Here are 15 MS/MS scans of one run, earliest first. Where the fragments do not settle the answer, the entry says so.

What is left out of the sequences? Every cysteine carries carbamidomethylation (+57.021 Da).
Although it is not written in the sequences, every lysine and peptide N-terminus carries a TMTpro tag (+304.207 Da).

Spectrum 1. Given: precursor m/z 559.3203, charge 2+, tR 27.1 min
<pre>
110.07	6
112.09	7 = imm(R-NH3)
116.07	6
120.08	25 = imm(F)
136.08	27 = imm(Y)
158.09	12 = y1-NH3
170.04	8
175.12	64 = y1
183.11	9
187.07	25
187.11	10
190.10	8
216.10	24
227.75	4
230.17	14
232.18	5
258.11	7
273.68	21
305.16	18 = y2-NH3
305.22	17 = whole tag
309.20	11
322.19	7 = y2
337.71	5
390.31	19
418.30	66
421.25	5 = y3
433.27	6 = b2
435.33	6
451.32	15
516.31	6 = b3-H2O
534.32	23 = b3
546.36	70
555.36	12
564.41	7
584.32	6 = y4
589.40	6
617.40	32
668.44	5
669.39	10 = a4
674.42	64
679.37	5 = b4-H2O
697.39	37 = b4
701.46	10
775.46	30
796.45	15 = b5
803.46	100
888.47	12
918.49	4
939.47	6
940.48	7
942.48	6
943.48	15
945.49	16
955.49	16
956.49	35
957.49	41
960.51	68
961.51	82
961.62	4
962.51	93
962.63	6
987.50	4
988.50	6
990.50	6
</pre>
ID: GATYVFR
Confidence: 0.99
Close rivals: none found
Modifications: only the fixed ones | Formula: C46[13C]7H81N11[15N]2O13 | Precursor mass error: +0.7 ppm | Residues whose order the peaks leave open: G1-A2

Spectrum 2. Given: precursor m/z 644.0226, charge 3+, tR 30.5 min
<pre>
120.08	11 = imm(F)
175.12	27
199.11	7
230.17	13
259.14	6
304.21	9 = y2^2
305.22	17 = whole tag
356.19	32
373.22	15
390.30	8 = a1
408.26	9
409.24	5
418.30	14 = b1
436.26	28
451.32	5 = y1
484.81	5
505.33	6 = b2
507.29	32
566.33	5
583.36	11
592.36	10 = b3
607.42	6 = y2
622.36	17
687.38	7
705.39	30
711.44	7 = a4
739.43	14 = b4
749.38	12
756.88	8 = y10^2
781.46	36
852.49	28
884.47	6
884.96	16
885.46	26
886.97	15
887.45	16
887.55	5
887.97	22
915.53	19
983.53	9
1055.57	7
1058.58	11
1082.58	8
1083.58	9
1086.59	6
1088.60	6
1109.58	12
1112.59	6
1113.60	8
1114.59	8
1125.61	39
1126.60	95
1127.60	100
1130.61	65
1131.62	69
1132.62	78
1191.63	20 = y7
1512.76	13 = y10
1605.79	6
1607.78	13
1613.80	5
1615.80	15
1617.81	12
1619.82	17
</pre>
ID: ISSFPNEEDRK
Confidence: 0.90
Close rivals: none found
Modifications: only the fixed ones | Formula: C72[13C]14H138N18[15N]4O27 | Precursor mass error: +0.4 ppm | Residues whose order the peaks leave open: P5-D9
Likely co-fragmented peptide: MAPTPIPTR [z=2] - y1 175.12, y3 373.22, b2 507.29, y5 583.36, b4 705.39, y7 781.46, y8 852.49, b6 915.53

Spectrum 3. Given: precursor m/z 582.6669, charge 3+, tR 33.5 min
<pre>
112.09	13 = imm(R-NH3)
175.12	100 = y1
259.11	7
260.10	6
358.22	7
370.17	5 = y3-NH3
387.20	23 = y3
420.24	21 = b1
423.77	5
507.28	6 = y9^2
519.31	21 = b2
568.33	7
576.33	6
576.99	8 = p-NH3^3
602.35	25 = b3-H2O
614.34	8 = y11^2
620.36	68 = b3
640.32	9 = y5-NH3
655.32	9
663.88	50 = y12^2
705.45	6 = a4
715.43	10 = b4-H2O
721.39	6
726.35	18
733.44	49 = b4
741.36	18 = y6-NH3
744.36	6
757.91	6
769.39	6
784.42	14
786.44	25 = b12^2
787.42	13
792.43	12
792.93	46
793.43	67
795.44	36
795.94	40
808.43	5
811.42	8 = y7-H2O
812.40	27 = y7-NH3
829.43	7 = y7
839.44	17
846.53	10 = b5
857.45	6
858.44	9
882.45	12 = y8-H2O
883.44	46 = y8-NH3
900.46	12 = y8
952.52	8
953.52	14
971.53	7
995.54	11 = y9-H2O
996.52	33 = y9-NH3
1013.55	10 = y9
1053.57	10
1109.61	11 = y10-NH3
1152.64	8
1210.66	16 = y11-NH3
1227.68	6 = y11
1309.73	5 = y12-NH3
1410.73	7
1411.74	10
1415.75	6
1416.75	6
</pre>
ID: DVTILAATNRPDR
Confidence: 0.99
Close rivals: none found
Modifications: only the fixed ones | Formula: C68[13C]7H129N21[15N]2O24 | Precursor mass error: +1.9 ppm | Residues whose order the peaks leave open: A7-R10, P11-D12

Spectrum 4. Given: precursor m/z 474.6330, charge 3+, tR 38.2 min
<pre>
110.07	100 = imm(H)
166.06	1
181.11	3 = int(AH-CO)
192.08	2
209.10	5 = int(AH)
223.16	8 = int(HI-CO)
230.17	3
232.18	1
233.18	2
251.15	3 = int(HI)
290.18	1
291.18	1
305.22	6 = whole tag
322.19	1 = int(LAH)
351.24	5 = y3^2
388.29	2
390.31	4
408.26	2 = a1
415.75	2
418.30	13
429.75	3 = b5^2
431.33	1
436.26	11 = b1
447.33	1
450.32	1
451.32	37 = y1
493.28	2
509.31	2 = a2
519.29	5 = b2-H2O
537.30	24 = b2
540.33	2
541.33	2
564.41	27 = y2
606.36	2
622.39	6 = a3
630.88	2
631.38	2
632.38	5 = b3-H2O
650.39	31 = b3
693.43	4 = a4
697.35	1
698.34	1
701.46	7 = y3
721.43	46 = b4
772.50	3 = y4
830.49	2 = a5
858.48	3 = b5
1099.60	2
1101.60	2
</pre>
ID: MTLAHIK
Confidence: 0.99
Close rivals: none found
Modifications: only the fixed ones | Formula: C52[13C]14H114N12[15N]4O15S | Precursor mass error: +3.5 ppm | Residues whose order the peaks leave open: none

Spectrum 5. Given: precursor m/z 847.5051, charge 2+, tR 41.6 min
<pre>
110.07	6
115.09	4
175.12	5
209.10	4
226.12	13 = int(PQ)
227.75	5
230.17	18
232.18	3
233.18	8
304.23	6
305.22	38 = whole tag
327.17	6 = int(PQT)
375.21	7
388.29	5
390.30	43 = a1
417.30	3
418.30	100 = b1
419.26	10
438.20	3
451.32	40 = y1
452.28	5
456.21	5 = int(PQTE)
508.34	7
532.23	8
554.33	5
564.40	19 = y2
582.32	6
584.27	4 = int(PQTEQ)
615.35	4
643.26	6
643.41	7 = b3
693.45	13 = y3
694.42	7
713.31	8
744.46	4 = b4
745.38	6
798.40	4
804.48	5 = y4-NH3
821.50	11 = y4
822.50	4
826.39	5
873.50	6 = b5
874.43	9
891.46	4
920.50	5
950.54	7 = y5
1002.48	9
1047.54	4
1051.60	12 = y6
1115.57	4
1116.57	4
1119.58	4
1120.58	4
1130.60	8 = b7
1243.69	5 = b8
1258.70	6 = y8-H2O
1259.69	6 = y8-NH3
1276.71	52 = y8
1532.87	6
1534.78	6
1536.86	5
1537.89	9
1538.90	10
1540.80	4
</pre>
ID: LPQTEQELK
Confidence: 0.99
Close rivals: none found
Modifications: only the fixed ones | Formula: C63[13C]14H130N14[15N]4O23 | Precursor mass error: +2.9 ppm | Residues whose order the peaks leave open: P2-Q3

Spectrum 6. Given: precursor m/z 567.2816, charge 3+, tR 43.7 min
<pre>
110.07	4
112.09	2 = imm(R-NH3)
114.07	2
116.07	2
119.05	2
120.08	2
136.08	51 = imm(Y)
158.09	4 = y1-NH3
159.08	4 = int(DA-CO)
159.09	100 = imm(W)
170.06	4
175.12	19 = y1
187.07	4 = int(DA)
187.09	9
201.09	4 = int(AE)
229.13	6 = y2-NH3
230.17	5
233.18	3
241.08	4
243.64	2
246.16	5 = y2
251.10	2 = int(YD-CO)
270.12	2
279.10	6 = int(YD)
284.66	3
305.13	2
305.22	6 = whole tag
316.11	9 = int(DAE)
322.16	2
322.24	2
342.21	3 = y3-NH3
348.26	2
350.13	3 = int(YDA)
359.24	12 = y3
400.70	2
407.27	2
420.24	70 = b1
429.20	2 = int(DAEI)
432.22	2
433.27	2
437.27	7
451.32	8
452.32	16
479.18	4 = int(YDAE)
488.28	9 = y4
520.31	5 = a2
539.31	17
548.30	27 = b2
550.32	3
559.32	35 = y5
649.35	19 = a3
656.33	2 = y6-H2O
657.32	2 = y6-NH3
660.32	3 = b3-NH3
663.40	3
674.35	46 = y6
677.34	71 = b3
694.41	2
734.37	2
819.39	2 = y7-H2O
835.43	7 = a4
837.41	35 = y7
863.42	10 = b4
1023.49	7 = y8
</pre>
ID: DQEWYDAEIAR
Confidence: 0.99
Close rivals: none found
Modifications: only the fixed ones | Formula: C69[13C]7H111N17[15N]2O25 | Precursor mass error: +3.3 ppm | Residues whose order the peaks leave open: none

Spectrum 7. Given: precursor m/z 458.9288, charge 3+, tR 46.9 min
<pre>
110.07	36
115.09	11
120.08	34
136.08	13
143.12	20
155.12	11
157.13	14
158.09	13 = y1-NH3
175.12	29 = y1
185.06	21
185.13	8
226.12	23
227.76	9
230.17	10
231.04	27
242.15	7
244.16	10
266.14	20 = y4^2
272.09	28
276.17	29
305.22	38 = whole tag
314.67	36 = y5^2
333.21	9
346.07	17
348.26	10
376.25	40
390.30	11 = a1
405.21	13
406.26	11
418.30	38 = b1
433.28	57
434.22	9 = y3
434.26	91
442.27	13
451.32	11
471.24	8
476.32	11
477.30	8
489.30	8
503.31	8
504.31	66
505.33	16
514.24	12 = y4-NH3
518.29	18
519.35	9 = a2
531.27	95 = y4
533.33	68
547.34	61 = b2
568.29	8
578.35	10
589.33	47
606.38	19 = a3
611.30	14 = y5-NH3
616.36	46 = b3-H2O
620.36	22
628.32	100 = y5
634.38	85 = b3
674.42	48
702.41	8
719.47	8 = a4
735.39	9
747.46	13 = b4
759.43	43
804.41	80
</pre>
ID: LESLPPQMR
Confidence: 0.99
Close rivals: none found
Modifications: only the fixed ones | Formula: C54[13C]7H104N14[15N]2O17S | Precursor mass error: -1.2 ppm | Residues whose order the peaks leave open: Q7-M8

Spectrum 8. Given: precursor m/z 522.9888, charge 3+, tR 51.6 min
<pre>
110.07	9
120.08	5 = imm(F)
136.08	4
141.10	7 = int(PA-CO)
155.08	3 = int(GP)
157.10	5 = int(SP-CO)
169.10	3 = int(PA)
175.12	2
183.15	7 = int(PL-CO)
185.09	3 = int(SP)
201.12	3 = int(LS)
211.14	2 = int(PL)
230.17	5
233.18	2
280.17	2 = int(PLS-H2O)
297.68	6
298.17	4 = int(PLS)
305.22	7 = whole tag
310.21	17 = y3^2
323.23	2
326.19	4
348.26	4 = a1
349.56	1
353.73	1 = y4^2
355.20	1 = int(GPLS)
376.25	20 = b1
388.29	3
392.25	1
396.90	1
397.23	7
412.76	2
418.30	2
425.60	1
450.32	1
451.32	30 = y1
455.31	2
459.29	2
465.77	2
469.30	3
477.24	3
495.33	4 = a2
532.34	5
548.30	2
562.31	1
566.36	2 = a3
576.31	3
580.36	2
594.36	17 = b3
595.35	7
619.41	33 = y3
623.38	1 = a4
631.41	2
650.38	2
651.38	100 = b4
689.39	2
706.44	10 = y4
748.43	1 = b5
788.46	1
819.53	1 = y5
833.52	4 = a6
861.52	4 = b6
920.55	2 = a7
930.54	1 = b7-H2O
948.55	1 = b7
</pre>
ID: AFAGPLSPAK
Confidence: 0.99
Close rivals: none found
Modifications: only the fixed ones | Formula: C61[13C]14H121N13[15N]4O18 | Precursor mass error: +1.2 ppm | Residues whose order the peaks leave open: F2-A3, P8-A9

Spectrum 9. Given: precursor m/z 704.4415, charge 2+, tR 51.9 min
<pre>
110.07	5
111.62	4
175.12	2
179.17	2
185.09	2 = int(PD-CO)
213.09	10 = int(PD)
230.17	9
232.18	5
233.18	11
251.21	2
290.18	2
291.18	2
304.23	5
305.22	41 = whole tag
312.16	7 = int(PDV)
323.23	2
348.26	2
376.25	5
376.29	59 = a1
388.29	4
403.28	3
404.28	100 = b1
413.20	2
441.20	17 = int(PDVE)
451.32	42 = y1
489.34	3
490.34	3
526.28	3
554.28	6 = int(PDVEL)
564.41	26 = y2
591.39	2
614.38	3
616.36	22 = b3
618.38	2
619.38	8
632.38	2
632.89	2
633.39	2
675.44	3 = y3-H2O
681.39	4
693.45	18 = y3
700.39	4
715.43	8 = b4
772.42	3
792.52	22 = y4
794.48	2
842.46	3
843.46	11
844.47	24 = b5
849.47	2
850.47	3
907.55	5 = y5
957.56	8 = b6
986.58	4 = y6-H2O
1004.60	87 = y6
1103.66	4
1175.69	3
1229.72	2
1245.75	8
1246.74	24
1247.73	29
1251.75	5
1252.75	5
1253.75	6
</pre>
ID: VPDVELK
Confidence: 0.50
Close rivals: VPDVEIK, 0.50
Mass alone cannot separate the I and L versions.

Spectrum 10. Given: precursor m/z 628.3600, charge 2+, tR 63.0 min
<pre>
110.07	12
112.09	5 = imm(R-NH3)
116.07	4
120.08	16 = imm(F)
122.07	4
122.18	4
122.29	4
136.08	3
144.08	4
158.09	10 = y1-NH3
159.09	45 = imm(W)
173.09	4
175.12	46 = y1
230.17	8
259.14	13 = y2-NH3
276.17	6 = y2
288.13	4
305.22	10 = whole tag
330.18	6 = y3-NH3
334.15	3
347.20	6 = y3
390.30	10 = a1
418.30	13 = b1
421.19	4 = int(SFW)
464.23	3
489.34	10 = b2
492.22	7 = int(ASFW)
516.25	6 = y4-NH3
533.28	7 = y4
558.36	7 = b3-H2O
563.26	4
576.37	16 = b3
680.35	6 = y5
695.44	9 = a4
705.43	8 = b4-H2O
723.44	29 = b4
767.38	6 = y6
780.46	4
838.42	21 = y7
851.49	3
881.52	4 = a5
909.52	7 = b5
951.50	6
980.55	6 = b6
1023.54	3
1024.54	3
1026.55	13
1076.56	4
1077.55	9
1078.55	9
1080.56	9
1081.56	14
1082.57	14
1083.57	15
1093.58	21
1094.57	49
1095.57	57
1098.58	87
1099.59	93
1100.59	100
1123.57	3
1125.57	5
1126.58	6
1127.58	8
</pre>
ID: IASFWATR
Confidence: 0.99
Close rivals: none found
Modifications: only the fixed ones | Formula: C53[13C]7H91N13[15N]2O14 | Precursor mass error: +0.7 ppm | Residues whose order the peaks leave open: none

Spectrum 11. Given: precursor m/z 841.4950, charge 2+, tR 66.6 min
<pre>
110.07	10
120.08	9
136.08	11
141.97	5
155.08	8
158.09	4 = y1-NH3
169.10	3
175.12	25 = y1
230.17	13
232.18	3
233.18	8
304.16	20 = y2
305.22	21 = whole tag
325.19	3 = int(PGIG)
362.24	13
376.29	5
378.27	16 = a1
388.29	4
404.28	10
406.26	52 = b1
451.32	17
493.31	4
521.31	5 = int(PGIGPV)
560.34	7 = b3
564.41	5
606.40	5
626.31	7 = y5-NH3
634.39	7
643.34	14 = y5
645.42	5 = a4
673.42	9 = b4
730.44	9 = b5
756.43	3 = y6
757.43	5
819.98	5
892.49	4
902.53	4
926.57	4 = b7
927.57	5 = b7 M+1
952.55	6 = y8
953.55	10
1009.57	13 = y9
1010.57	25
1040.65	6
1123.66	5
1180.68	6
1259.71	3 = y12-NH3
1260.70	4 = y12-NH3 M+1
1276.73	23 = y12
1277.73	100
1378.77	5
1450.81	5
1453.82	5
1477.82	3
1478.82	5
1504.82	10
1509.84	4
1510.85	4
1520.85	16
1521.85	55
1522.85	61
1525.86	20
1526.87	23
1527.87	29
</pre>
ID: TPGIGPVLPLEER
Confidence: 0.99
Close rivals: none found
Modifications: only the fixed ones | Formula: C70[13C]7H129N17[15N]2O22 | Precursor mass error: +1.2 ppm | Residues whose order the peaks leave open: P2-G3, P6-V7, P9-E11

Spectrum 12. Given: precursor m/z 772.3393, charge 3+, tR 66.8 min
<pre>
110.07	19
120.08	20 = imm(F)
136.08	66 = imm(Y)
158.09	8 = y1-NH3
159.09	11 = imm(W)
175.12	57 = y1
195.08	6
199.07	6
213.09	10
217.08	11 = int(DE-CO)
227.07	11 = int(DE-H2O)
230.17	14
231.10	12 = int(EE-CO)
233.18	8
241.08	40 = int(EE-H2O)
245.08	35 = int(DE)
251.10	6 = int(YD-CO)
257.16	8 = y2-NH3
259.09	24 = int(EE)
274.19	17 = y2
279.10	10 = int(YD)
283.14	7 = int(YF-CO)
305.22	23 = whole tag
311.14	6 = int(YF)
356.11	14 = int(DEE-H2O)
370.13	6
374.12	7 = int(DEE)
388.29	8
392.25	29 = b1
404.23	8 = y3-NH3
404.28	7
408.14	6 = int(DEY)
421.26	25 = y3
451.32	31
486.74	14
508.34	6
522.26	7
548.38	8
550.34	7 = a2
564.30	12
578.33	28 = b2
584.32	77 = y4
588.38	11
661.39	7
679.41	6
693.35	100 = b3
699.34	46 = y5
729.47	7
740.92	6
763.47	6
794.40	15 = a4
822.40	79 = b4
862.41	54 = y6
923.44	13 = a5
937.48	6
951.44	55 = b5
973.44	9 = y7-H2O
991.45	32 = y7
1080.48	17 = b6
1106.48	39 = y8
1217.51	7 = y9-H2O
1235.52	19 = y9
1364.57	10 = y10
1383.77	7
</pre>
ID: SWDEEEEDEYDYFVR
Confidence: 0.99
Close rivals: none found
Modifications: only the fixed ones | Formula: C97[13C]7H140N20[15N]2O38 | Precursor mass error: +3.7 ppm | Residues whose order the peaks leave open: none

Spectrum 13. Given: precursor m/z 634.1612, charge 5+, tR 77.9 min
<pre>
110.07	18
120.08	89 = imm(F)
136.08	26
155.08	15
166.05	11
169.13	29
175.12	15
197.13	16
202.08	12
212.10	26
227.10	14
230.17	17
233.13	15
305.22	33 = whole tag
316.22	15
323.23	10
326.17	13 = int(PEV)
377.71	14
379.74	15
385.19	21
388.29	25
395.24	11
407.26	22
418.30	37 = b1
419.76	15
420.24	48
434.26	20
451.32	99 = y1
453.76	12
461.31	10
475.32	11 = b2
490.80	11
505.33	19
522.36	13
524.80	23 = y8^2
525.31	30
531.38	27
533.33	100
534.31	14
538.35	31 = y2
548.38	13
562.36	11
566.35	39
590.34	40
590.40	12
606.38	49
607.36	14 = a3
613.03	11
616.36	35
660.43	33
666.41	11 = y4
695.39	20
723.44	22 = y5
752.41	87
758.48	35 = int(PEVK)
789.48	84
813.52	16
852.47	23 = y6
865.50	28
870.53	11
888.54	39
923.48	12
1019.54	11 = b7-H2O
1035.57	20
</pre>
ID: LGCPGFTLPEVKPNPVEGGASK
Confidence: 0.90
Close rivals: none found
Modifications: only the fixed ones | Formula: C124[13C]21H235N29[15N]6O40S | Precursor mass error: +0.6 ppm | Residues whose order the peaks leave open: C3-N14, P15-V16, G19-A20

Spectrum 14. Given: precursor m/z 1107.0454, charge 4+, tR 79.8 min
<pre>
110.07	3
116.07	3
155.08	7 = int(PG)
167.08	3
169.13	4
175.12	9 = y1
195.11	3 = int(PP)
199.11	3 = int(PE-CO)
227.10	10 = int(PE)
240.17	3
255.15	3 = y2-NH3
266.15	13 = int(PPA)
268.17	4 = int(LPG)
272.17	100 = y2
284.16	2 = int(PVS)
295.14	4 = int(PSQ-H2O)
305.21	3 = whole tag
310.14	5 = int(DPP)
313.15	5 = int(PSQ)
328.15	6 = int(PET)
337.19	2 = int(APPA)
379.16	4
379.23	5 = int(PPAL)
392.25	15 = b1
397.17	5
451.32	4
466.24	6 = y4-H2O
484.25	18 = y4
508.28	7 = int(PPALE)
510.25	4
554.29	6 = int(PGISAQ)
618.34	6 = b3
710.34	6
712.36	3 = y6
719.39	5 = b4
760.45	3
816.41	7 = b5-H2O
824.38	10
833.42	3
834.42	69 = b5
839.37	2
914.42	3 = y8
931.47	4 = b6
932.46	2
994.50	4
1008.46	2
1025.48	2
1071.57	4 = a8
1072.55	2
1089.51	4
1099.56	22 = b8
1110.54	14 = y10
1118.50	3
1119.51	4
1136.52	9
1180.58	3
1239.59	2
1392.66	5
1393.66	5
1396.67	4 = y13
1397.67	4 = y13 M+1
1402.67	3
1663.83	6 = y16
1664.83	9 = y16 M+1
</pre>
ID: SPETDPPAPPALESDNPSQPETSLPGISAQPVSDLDPDPR
Confidence: 0.90
Close rivals: none found
Modifications: only the fixed ones | Formula: C184[13C]7H299N47[15N]2O71 | Precursor mass error: +1.3 ppm | Residues whose order the peaks leave open: P2-E3, P7-A8, P9-L24, P25-I27, S28-Q30, P31-V32, S33-D34, L35-D36, P37-D38

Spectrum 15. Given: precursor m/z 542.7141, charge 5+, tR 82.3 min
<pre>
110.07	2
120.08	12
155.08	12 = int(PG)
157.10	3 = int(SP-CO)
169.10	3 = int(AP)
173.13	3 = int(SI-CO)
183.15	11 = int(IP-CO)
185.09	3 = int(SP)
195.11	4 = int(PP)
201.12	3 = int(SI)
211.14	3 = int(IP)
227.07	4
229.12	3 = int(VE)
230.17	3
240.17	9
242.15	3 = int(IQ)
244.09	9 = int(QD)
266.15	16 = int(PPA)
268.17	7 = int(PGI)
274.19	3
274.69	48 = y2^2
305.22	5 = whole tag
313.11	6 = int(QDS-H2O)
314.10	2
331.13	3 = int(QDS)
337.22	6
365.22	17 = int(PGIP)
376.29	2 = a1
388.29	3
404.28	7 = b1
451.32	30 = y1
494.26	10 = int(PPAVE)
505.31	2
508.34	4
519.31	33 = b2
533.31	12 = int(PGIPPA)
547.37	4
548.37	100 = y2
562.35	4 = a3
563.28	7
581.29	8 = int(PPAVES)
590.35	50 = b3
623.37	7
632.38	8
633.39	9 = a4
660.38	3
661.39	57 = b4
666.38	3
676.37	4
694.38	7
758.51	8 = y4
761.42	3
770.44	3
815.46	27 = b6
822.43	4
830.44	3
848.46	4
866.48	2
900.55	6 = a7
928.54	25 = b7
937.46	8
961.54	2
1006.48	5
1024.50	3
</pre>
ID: VDAAPGIPPAVESIQDSPLPK
Confidence: 0.90
Close rivals: none found
Modifications: only the fixed ones | Formula: C110[13C]14H203N25[15N]4O37 | Precursor mass error: +3.5 ppm | Residues whose order the peaks leave open: P5-G6, P8-S17, P18-L19

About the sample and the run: The sample material stems from Homo sapiens. Conditions of this sample: material: cells. The digestion used trypsin. For these spectra the fragmentation method was HCD.